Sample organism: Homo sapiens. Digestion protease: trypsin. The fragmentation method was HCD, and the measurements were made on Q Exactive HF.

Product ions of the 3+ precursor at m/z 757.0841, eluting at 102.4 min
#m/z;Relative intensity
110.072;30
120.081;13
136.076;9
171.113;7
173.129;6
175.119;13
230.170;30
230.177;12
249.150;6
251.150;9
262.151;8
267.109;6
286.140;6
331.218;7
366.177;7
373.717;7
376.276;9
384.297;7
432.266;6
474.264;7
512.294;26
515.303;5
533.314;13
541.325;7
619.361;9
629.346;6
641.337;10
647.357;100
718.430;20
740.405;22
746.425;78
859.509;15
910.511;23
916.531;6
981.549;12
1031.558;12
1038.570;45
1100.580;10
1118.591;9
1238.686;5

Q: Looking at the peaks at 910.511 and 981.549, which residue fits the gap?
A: The residue mass of alanine (A) is 71.037, which matches the gap of 71.038.

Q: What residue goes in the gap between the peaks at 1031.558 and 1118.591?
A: The separation is 87.033, consistent with serine (S) at residue mass 87.032.

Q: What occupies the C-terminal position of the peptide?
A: The residue is arginine (R).

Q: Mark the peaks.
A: y1+ +R (175.119), y2+ +S (262.151), y4+ +HL (512.294), y5+ +E (641.337), y6+ +V (740.405), y8+ +GI (910.511), y9+ +A (981.549), y10+ +G (1038.570), y12+ +SL (1238.686), b1+ +[TMT6plex]-T (331.218), b2+ +T (432.266), b3+ +T (533.314), b4+ +N (647.357), b5+ +V (746.425), b6+ +L (859.509), b7+ +G (916.531), b8+ +D (1031.558), b9+ +S (1118.591), b3-H2O+ (515.303), b4-H2O+ (629.346), b9-H2O+ (1100.580), a4+ (619.361), a5+ (718.430), int. LG (171.113), int. HL (251.150), int. EH (267.109), int. LGD (286.140), int. VEH (366.177), immonium H (110.072), whole tag (230.170)

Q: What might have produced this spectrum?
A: [TMT6plex]-TTTNVLGDSLGAGIVEHLSR
Match confidence: very high
Competing matches: none in contention